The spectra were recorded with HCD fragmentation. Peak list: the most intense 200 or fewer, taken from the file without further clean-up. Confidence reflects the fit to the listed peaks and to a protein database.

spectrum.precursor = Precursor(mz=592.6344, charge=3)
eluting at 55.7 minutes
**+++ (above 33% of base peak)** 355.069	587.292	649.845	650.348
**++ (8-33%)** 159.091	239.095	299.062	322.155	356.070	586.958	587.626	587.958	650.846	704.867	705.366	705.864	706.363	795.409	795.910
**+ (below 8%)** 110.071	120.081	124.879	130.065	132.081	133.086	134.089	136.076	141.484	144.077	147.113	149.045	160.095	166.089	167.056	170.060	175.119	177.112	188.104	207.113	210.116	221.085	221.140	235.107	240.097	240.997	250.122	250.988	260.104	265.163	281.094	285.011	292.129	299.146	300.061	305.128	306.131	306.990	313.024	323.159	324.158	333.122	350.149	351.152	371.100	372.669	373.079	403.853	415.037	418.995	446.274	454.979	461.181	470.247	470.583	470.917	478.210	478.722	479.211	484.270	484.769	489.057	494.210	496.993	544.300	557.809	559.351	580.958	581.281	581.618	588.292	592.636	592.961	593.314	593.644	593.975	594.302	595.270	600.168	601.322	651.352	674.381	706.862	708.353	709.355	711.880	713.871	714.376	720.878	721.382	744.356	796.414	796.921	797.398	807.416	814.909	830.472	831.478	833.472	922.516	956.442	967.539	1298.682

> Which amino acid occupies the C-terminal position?
R = arginine.

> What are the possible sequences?
WYQPSFHGVDLSALR (99%)

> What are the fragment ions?
immonium H = 110.071; immonium F = 120.081; immonium Y = 136.076; immonium W = 159.091; immonium W 13C = 160.095; y1 = 175.119; int SF-CO = 207.113; int SF = 235.107; int YQ = 292.129; a2 = 322.155; a2 13C = 323.159; b2 = 350.149; b2 13C = 351.152; y4 = 446.274; b3-NH3 = 461.181; b3 = 478.210; b3 13C = 479.211; y9 2+ = 484.270; y9 2+ 13C = 484.769; y10 2+ = 557.809; y5 = 559.351; precursor-NH3 3+ = 586.958; precursor 3+ = 592.636; y11 2+ = 601.322; y12 2+ = 649.845; y12 2+ 13C = 650.348; y12 2+ 13C2 = 650.846; y12 2+ 13C3 = 651.352; y6 = 674.381; y13-H2O 2+ = 704.867; y13-NH3 2+ = 705.366; y13-NH3 2+ 13C = 705.864; y13-NH3 2+ 13C2 = 706.363; y13-NH3 2+ 13C3 = 706.862; y13 2+ = 713.871; y13 2+ 13C = 714.376; y14 2+ = 795.409; y14 2+ 13C = 795.910; y14 2+ 13C2 = 796.414; y14 2+ 13C3 = 796.921; y8 = 830.472; y8 13C = 831.478; y9 = 967.539; y12 = 1298.682

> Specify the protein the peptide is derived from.
Histone-arginine methyltransferase CARM1 (CARM1, Q86X55), residues 313 to 327.

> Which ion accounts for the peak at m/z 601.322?
m/z 601.322 = y11 2+; the last 11 residues (SFHGVDLSALR), charge 2+.

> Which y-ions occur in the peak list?
y1, y4, y5, y6, y8, y9, y10, y11, y12, y13 and y14.

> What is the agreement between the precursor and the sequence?
theoretical_mz=592.6336; error=+1.3 ppm.